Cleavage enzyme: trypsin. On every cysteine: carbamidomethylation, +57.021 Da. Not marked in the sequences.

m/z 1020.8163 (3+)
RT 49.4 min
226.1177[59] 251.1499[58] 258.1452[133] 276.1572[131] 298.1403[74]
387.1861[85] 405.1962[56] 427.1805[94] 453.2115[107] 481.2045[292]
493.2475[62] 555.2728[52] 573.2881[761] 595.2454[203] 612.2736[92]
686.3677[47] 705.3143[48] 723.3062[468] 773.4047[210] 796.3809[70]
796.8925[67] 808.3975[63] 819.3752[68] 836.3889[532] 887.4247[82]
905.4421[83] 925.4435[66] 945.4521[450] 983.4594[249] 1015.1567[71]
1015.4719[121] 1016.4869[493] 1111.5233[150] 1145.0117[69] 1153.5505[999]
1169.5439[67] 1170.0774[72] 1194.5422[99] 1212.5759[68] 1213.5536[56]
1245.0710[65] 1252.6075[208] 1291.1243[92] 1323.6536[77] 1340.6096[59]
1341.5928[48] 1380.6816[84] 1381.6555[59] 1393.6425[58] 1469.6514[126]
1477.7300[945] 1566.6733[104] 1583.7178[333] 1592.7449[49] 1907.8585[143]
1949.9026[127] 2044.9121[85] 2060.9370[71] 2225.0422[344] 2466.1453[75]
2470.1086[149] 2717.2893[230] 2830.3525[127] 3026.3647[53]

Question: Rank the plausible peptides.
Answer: DDLHNQIFQTGAENPGAVHAGDSLPAEEK (prob. 99%)

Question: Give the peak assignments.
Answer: 226.1177 (internal PGA), 251.1499 (internal LH), 258.1452 (y2-H2O), 276.1572 (y2), 298.1403 (internal PAE), 387.1861 (y3-H2O), 405.1962 (y3), 427.1805 (internal PAEE), 453.2115 (a4), 481.2045 (b4), 493.2475 (internal LHNQ), 555.2728 (y5-H2O), 573.2881 (y5), 595.2454 (b5), 686.3677 (y6), 723.3062 (b6), 773.4047 (y7), 796.3809 (y16++), 808.3975 (a7), 819.3752 (b7-NH3), 836.3889 (b7), 887.4247 (y18-H2O++), 945.4521 (y9), 983.4594 (b8), 1015.1567 (parent-NH3+++), 1016.4869 (y10), 1111.5233 (b9), 1153.5505 (y11), 1194.5422 (b10-H2O), 1212.5759 (b10), 1252.6075 (y12), 1323.6536 (y13), 1340.6096 (b12), 1380.6816 (y14), 1469.6514 (b13), 1477.7300 (y15), 1566.6733 (b14-NH3), 1583.7178 (b14), 1907.8585 (b18), 1949.9026 (y20), 2044.9121 (b19), 2060.9370 (y21-NH3), 2225.0422 (y22), 2466.1453 (y24), 2470.1086 (b24-H2O), 2717.2893 (y26), 2830.3525 (y27)

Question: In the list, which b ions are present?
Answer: b4, b5, b6, b7, b8, b9, b10, b12, b13, b14, b18 and b19.